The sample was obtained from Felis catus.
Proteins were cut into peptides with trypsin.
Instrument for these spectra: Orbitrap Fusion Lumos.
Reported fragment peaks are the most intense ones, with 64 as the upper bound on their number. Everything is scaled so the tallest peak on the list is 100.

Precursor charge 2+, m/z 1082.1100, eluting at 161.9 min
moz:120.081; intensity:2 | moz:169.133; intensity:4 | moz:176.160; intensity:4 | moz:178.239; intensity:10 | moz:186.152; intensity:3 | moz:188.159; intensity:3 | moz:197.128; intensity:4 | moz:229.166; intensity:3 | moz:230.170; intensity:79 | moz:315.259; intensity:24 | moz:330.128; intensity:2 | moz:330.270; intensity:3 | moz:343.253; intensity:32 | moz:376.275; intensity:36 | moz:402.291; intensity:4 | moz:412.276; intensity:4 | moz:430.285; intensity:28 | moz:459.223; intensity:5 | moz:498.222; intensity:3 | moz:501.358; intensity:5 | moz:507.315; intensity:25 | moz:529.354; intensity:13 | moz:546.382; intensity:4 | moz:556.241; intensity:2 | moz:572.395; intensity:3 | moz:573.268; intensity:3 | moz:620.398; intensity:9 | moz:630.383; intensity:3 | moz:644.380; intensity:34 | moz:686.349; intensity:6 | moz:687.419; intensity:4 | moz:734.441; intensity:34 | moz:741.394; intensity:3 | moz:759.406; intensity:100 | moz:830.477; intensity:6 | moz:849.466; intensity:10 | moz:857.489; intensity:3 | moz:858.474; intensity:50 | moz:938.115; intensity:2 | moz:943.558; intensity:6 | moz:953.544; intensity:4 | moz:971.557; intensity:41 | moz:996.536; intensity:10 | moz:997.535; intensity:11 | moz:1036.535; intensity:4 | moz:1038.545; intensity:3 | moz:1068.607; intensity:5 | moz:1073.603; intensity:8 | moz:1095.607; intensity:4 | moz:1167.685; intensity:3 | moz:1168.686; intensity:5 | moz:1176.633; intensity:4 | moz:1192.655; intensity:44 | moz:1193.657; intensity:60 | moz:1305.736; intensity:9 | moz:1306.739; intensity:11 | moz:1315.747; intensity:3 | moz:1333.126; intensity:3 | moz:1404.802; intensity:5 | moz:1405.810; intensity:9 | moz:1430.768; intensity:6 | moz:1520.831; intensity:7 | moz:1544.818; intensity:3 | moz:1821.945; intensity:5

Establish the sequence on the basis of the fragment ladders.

Neutral precursor mass: 2162.205 Da, from m/z 1082.1100 at charge 2+.

The y-ion series, read from the C-terminus, with a start of 19.018 (water plus a proton):
y1 376.275: +357.257 = K(+229.16)
y2 507.315: +131.040 = M
y3 620.398: +113.083 = L/I
y4 734.441: +114.043 = N
y5 849.466: +115.025 = D
y6 996.536: +147.070 = F
y7 1095.607: +99.071 = V
y8 1192.655: +97.048 = P
y9 1305.736: +113.081 = L/I
y10 1404.802: +99.066 = V
What remains between the final y ion and the whole peptide (MH+)? 758.41 = unidentified residues

The b-ion series, read from the N-terminus, with a start of 1.007 (one proton):
b1 343.253: +342.246 = L/I with the terminal +229.16
b2 430.285: +87.032 = S
b3 529.354: +99.069 = V
b4 644.380: +115.026 = D
b5 759.406: +115.026 = D
b6 858.474: +99.068 = V
b7 971.557: +113.083 = L/I
b8 1068.607: +97.050 = P
b9 1167.685: +99.078 = V

The match is [TMT6plex]-ISVDDVLPVFDNLMK[TMT6plex] (calculated mass 2162.206 Da). Caveat: nothing in these steps tells L from I.

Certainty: 0.99
Fragment ions:
mz,ion
120.081,imm. F
169.133,internal PV-CO
197.128,internal PV
230.170,whole tag
315.259,a_1
330.128,internal VDD
343.253,b_1
376.275,y_1
402.291,a_2
412.276,b_2-H2O
430.285,b_2
459.223,internal PVFD
501.358,a_3
507.315,y_2
529.354,b_3
573.268,internal PVFDN
620.398,y_3
644.380,b_4
686.349,internal PVFDNL
734.441,y_4
741.394,b_5-H2O
759.406,b_5
830.477,a_6
849.466,y_5
858.474,b_6
943.558,a_7
953.544,b_7-H2O
971.557,b_7
996.536,y_6
997.535,y_6 iso1
1068.607,b_8
1073.603,precursor-NH3++
1095.607,y_7
1167.685,b_9
1168.686,b_9 iso1
1192.655,y_8
1193.657,y_8 iso1
1305.736,y_9
1306.739,y_9 iso1
1404.802,y_10